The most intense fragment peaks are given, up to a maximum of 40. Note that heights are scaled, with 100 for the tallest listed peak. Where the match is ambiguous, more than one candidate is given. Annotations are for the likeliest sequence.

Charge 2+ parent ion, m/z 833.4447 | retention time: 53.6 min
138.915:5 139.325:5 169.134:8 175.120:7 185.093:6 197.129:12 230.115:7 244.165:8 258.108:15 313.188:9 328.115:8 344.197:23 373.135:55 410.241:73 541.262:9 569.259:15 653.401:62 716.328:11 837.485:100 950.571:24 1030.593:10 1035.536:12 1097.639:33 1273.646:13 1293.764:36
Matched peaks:
- internal-PV-CO, 169.134
- internal-PS, 185.093
- internal-PV, 197.129
- a2, 230.115
- y2, 244.165
- b2, 258.108
- internal-PSK, 313.188
- internal-PVF, 344.197
- b3, 373.135
- y8-H2O^2+, 410.241
- a5, 541.262
- b5, 569.259
- y6, 653.401
- b6, 716.328
- y8, 837.485
- y9, 950.571
- y10, 1097.639
- y12, 1293.764
Interpretation: (cam)-AEDPVFLPSPPSKPK
Estimated probability: 0.70

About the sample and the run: The biological source of the sample is Mus musculus. Conditions of this sample: material: soleus muscle fiber sarcoplasm, laser-microdissected; extract: tryptic digest. Enzymatic digestion was performed using trypsin. The mass spectrometer used for acquisition was Q Exactive.